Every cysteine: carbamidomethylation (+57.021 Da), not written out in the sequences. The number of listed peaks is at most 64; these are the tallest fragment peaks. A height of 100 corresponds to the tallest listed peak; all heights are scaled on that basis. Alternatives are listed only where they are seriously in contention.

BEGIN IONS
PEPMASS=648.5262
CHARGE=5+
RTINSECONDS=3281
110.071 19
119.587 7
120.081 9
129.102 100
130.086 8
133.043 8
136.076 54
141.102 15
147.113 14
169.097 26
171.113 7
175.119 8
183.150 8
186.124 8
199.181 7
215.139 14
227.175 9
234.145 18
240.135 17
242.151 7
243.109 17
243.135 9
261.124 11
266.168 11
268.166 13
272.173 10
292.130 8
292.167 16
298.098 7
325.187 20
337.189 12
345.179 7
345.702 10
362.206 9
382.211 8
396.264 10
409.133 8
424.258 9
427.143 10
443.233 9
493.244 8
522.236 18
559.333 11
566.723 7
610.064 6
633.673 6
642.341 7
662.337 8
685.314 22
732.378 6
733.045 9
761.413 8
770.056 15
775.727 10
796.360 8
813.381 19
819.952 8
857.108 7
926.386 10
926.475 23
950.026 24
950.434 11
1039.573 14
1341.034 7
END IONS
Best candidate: YKPAVNQIECHPYLTQEKLIQYCQSK [very likely]
Backbone bonds with an ion: 8 of 25; Protein: Aldo-keto reductase family 1 member B1 (AKR1B1, P15121); Residues: 178-203; Neutral mass: 3237.595 Da
Fragment ions: imm(H) 110.071 | y1-18 129.102 | y1-17 130.086 | imm(C(cam)) 133.043 | imm(Y) 136.076 | y1 147.113 | y2 234.145 | internal-PAV 268.166 | b2 292.167 | b6^2 337.189 | y3-17 345.179 | y3 362.206 | internal-PAVN 382.211 | internal-KPAV 396.264 | internal-ECH-18 409.133 | internal-ECH 427.143 | b4-17 443.233 | y4 522.236 | b5 559.333 | y15^3 633.673

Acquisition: The biological material was derived from Homo sapiens. Recorded for this sample: clinical group: histologically normal; time: adult; material: adrenal gland; extract: SDS-PAGE gel protein fractionation; method: gel fractionation, LTQ Orbitrap Elite; fraction: 17. Digestion: trypsin. Peptides were fragmented with HCD.